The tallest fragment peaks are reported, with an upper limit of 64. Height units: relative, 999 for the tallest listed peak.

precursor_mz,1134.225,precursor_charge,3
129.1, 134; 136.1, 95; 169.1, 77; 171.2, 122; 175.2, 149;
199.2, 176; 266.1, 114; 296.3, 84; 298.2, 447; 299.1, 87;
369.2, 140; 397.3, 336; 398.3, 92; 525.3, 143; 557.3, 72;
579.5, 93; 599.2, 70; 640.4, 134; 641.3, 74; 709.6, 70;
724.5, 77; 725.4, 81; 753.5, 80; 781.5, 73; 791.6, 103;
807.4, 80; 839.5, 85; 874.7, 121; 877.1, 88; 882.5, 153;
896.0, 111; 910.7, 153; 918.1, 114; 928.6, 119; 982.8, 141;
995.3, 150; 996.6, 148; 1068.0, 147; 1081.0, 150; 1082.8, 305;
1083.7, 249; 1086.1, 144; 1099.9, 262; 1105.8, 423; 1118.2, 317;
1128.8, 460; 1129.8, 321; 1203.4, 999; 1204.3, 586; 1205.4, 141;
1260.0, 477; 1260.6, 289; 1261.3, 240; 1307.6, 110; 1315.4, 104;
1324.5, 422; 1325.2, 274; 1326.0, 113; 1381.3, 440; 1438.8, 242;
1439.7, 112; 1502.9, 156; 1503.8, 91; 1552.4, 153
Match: no confident match
Observed mass: 3399.653 Da

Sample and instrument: The sample was taken from Mus musculus. The sample: strain: TX1072 female embryonic stem cell line or derived clone; material: embryonic stem cell nuclear extract; extract: anti-FLAG immunoprecipitation, on-bead digest. The digest was prepared with trypsin. Instrument: Orbitrap Fusion; fragmentation: HCD. MS2 resolution: low (0.5 m/z tolerance).